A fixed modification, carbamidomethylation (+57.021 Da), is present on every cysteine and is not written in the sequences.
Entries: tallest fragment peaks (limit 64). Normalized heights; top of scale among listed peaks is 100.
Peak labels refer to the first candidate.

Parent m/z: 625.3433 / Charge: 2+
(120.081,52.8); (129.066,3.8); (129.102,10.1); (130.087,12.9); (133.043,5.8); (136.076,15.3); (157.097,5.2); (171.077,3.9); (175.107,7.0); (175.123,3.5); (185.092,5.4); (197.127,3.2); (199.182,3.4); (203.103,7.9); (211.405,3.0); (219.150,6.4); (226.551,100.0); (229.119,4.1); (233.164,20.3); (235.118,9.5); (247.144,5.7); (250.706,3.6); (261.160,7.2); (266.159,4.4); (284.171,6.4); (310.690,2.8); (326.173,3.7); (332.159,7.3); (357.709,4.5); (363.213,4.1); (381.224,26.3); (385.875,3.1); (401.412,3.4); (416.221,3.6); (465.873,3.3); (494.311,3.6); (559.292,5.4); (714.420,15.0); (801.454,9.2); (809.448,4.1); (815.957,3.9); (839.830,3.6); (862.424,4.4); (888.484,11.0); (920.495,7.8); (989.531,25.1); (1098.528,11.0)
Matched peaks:
y1 +R	175.12
y6	714.42
y6 2+	357.71
y7 +S	801.45
y8 +S	888.48
y9 +T	989.53
b2 +FL	261.16
a2	233.16
imm(F)	120.08
Leading candidate: FLTSSPELLSR
Estimated confidence: 0.90
PTMs: none; Molecular formula: C56H92N14O18; Bonds covered: 5 of 10; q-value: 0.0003; Observed mass: 1248.672 Da

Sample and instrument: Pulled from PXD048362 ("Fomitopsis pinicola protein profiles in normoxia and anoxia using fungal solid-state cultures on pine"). This one is from Fomitopsis pinicola. Digested with trypsin. The peptides were measured on Orbitrap Exploris 480.